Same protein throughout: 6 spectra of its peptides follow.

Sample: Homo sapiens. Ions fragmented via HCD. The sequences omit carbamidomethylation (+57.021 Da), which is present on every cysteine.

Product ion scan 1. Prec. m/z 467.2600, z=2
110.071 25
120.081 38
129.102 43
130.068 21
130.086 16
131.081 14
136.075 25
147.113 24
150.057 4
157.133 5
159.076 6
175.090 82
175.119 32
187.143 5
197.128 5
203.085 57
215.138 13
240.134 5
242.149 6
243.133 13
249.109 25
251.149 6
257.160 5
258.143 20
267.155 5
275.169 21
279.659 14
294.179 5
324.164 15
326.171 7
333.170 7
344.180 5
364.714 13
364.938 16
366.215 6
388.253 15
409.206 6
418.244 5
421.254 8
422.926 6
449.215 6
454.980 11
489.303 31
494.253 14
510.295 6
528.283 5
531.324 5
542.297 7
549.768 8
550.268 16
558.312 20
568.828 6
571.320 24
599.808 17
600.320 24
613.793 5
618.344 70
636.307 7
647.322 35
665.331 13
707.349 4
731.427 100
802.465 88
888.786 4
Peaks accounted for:
ion	m/z
y1 +K	147.113
y2 +Q	275.169
y3 +L	388.253
y4 +T	489.303
y5 +E	618.344
y6 +I	731.427
y6^2	366.215
y7 +A	802.465
b2 +MA	203.085
y1-H2O	129.102
y1-NH3	130.086
y2-H2O	257.160
y2-NH3	258.143
a2	175.090
int. TL-CO	187.143
int. TL-H2O	197.128
int. TL	215.138
int. LQ	242.149
int. IE	243.133
int. IET-H2O	326.171
int. IET	344.180
Assignment: MAIETLQK (probable, 90%)

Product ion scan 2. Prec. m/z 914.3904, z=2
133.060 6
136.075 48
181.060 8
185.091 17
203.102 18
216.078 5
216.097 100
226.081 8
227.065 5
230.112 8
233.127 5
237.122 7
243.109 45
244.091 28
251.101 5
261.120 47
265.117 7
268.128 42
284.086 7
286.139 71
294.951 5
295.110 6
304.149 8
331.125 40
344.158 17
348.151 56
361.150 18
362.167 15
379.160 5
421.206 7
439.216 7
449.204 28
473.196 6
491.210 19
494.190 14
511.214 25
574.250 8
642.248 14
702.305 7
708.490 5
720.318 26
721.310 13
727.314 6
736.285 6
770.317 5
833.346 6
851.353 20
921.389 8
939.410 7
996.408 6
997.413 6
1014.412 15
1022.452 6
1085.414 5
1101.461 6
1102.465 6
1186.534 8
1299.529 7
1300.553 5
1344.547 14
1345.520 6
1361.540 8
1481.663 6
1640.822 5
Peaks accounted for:
ion	m/z
y1 +N	133.060
y2 +Q	261.120
y3 +S	348.151
y4 +Y	511.214
y5 +M	642.248
y6 +Q	770.317
y9 +TET	1101.461
b2 +TT	203.102
b3 +T	304.149
b10	1186.534
y2-H2O	243.109
y2-NH3	244.091
y3-NH3	331.125
y4-NH3	494.190
y11-NH3	1344.547
b2-H2O	185.091
b3-H2O	286.139
b4-H2O	449.204
b8-H2O	939.410
b11-NH3	1300.553
int. SQ	216.097
int. TQ	230.112
int. TY-CO	237.122
int. YS	251.101
int. TY	265.117
int. MY	295.110
int. TQM	361.150
int. YSQ	379.160
int. PYTE	491.210
int. PYTETQ	720.318
immonium Y	136.075
y9 13C	1102.465
Assignment: TTTYPYTETQMYSQN (confident, 99%)

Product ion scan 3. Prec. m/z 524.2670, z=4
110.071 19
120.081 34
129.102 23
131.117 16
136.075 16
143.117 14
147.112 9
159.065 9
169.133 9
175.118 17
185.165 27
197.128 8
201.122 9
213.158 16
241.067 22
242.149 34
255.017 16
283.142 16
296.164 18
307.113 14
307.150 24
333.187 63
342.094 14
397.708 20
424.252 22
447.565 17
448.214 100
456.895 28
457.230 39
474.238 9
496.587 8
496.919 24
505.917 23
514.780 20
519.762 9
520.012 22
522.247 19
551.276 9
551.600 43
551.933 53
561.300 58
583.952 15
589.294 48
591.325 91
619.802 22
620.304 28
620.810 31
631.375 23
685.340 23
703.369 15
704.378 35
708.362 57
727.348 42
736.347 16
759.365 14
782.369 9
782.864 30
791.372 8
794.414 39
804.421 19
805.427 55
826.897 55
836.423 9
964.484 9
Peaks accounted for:
ion	m/z
y1 +R	175.118
y3 +AS	333.187
y4 +D	448.214
y5 +L	561.300
y6 +F	708.362
y7 +Q	836.423
y8 +Q	964.484
y9^2 +H	551.276
y10^2 +H	619.802
y12^2 +SQ	727.348
y13^2 +Q	791.372
y14^2 +A	826.897
y14^3	551.600
y15^3 +I	589.294
y13-H2O^2	782.369
y13-NH3^2	782.864
b4-H2O	424.252
b11-H2O^2	620.810
precursor-H2O^4	519.762
precursor-NH3^4	520.012
int. VI-CO	185.165
int. TV	201.122
int. VI	213.158
immonium H	110.071
immonium F	120.081
y14^3 13C	551.933
y10^2 13C	620.304
Assignment: QTVIAQSQHHQQFLDASR (confident, 99%)

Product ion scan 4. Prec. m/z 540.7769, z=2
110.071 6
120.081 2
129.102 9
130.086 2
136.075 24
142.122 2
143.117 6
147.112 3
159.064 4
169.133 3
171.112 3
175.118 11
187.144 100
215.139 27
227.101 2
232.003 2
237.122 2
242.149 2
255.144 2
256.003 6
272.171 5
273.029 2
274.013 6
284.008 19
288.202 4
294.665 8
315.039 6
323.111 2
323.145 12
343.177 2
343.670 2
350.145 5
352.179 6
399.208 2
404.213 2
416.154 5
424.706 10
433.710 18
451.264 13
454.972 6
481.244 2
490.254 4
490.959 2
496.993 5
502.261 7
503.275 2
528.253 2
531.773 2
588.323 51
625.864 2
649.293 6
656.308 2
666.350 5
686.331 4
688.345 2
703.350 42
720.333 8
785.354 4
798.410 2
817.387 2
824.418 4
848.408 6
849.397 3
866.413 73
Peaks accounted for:
ion	m/z
y1 +R	175.118
y2 +L	288.202
y3 +Y	451.264
y4 +H	588.323
y4^2	294.665
y5 +N(+0.98)	703.350
y5^2	352.179
y6 +Y	866.413
y6^2	433.710
y7^2 +L	490.254
b2 +TL	215.139
a2	187.144
precursor-H2O^2	531.773
int. YN(+0.98)H	416.154
immonium H	110.071
immonium Y	136.075
Assignment: TLYN(+0.98)HYLR (confident, 99%)

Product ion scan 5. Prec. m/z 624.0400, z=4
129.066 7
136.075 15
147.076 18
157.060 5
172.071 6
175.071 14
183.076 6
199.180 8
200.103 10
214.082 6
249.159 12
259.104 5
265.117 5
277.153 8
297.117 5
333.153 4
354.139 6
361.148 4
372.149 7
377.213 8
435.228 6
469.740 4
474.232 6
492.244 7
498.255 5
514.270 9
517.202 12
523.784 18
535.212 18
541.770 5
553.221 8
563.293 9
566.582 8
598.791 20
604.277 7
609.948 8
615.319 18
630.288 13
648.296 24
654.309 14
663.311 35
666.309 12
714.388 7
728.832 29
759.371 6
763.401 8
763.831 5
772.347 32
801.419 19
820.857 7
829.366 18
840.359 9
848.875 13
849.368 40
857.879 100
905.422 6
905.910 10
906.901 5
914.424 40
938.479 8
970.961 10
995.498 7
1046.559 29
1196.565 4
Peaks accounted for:
ion	m/z
y3 +TTR	377.213
y4 +H	514.270
y5 +T	615.319
y6 +V	714.388
y7 +S	801.419
y8 +H	938.479
y8^2	469.740
y9 +G	995.498
y9^2	498.255
y10^2 +S	541.770
y11 +N	1196.565
y11^2	598.791
y12^2 +E	663.311
y13^2 +M	728.832
y14^2 +S	772.347
y15^2 +N	829.366
y16^2 +G	857.879
y17^2 +I	914.424
y17^3	609.948
y18^2 +L	970.961
b2 +SS	175.071
b6	553.221
b7 +L	666.309
y12-H2O^2	654.309
y14-NH3^2	763.831
y15-NH3^2	820.857
y16-H2O^2	848.875
y16-NH3^2	849.368
y17-H2O^2	905.422
y17-NH3^2	905.910
b2-H2O	157.060
b3-H2O	214.082
b5-H2O	372.149
b6-H2O	535.212
b7-H2O	648.296
a2	147.076
int. GN	172.071
int. YL-CO	249.159
int. GNS	259.104
int. TY	265.117
int. YL	277.153
immonium Y	136.075
Assignment: SSGGTYLIGNSMENSGHSVTHTTR (confident, 99%)

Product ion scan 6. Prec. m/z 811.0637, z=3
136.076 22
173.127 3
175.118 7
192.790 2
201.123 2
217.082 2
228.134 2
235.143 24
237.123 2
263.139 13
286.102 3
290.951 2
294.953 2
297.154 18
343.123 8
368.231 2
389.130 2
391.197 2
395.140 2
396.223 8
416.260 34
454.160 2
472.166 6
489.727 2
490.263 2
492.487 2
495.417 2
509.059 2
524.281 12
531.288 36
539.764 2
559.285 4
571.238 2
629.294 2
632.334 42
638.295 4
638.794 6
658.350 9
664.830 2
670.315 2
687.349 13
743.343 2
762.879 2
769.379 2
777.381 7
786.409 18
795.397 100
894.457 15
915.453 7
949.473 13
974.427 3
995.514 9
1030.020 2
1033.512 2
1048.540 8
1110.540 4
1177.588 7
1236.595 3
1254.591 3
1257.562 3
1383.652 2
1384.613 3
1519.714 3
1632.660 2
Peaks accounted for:
ion	m/z
y1 +R	175.118
y4 +GAI	416.260
y5 +N(+0.98)	531.288
y6 +T	632.334
y7 +Y	795.397
y8 +V	894.457
y9 +T	995.514
y10 +D	1110.540
y12 +GS	1254.591
y13 +E	1383.652
b2 +VY	263.139
b5 +PAQ	559.285
b6 +V	658.350
b7 +Q	786.409
b8 +Y	949.473
b9 +V	1048.540
b10 +E	1177.588
y7-H2O	777.381
y12-H2O	1236.595
b7-NH3	769.379
b14-H2O	1519.714
a2	235.143
int. TV-CO	173.127
int. TV	201.123
int. DT	217.082
int. QV	228.134
int. PAQ	297.154
int. EGSD	389.130
int. VQY	391.197
int. PAQV	396.223
int. VQYV	490.263
int. PAQVQ	524.281
immonium Y	136.076
Assignment: VYPAQVQYVEGSDTVYTN(+0.98)GAIR (confident, 99%)

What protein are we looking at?
Transcription factor RFX3 (RFX3, P48380).

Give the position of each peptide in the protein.
VYPAQVQYVEGSDTVYTNGAIR (52-73), TTTYPYTETQMYSQN (74-88), SSGGTYLIGNSMENSGHSVTHTTR (130-153), MAIETLQK (161-168), TLYNHYLR (203-210), QTVIAQSQHHQQFLDASR (311-328).

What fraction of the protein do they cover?
Covered residues: 95/749 (13%).